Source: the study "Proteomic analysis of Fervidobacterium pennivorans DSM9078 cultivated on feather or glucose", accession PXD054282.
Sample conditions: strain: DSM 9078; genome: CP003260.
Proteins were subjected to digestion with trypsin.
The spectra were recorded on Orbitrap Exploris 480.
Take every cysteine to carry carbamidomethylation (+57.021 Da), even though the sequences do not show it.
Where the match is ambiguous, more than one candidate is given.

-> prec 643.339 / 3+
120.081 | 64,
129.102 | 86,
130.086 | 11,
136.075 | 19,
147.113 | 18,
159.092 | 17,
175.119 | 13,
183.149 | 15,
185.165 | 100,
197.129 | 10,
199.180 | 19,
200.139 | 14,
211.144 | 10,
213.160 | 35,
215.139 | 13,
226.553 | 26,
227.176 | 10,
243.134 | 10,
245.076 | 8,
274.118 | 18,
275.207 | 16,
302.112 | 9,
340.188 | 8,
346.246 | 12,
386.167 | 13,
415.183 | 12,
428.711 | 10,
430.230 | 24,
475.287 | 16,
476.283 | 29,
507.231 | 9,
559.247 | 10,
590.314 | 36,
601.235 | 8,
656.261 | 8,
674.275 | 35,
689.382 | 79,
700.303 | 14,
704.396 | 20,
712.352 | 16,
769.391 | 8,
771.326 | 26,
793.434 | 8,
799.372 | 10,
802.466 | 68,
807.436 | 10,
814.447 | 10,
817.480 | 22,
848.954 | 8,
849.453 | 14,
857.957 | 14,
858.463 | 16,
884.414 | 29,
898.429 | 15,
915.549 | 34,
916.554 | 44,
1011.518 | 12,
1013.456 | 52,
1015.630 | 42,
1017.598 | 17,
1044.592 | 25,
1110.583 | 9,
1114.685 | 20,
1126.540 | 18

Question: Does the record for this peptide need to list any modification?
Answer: None.

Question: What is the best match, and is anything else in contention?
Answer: DWKEDPLEIIVDEAKK
Reliability: secure

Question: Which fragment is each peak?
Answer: 129.102 -> y1-H2O, 130.086 -> y1-NH3, 147.113 -> y1, 159.092 -> imm(W), 274.118 -> a2, 275.207 -> y2, 302.112 -> b2, 340.188 -> int(PLE), 346.246 -> y3, 386.167 -> b6²⁺, 415.183 -> int(VDEA), 475.287 -> y4, 507.231 -> b8²⁺, 559.247 -> b4, 590.314 -> y5, 656.261 -> b5-H2O, 674.275 -> b5, 689.382 -> y6, 771.326 -> b6, 802.466 -> y7, 884.414 -> b7, 915.549 -> y8, 1013.456 -> b8, 1044.592 -> y9, 1126.540 -> b9
Apparently also in the isolation window: LVEYGNHVVVLLDSLTR, 3+, precursor 643.03. Ions: 175.119 -> y1, 213.160 -> b2, 476.283 -> y4, 704.396 -> y6, 817.480 -> y7, 1011.518 -> b9, 1114.685 -> y10